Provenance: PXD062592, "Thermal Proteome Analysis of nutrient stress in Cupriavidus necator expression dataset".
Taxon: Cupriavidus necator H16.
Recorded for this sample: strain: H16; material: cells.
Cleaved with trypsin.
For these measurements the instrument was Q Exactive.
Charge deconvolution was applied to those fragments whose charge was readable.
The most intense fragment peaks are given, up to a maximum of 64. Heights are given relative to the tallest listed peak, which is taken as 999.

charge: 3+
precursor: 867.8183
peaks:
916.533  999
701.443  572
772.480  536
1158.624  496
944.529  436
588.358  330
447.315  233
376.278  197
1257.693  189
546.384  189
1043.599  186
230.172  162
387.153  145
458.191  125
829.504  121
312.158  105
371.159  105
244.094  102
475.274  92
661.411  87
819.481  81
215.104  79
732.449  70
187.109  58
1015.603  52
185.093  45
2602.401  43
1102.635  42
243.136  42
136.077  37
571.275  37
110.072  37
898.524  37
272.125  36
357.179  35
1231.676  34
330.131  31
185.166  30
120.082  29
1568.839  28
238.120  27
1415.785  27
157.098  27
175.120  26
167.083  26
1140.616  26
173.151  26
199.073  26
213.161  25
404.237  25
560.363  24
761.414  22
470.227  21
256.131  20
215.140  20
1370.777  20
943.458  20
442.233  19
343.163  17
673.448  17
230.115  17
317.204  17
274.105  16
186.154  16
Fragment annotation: int. PS-CO (157.098), int. PS-H2O (167.083), int. PS (185.093), int. VI-CO (185.166), int. SV (187.109), int. VI (213.161), int. DV (215.104), int. IE-CO (215.140), whole tag (230.172), int. PSA-H2O (238.120), int. IE (243.136), int. AGD (244.094), int. PSA (256.131), int. GDV (272.125), int. SAD (274.105), b1+ (317.204), int. DVD (330.131), int. AGDV (343.163), int. LAGD (357.179), int. PSAD (371.159), y1+ (376.278), int. GDVD (387.153), b2+ (404.237), y2+ (447.315), int. PSADV (470.227), b3+ (475.274), y3+ (546.384), a4+ (560.363), b4+ (588.358), y4+ (661.411), a5+ (673.448), b5+ (701.443), y5+ (732.449), b6+ (772.480), y6+ (819.481), b7+ (829.504), y7-H2O+ (898.524), y7+ (916.533), b8+ (944.529), y8+ (1015.603), b9+ (1043.599), y9+ (1102.635), b10-H2O+ (1140.616), b10+ (1158.624), y10+ (1231.676), b11+ (1257.693), b12+ (1370.777), b14-H2O+ (1568.839)
Likeliest peptide: [TMT6plex]-SSALLAGDVDVIESVPSADVAK[TMT6plex] (0.99)
Elemental formula: C108[13C]8H195N25[15N]2O39 | Monoisotopic mass: 2600.4315 Da | Intensity explained: 91% | Bond coverage: 21 of 21 | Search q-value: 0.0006 | Source protein: ABC transporter substrate-binding protein (H16_A2642, Q0K8E7) | Taxon: Cupriavidus necator | Observed mass: 2600.433 Da | Order not fixed by the main ion series: none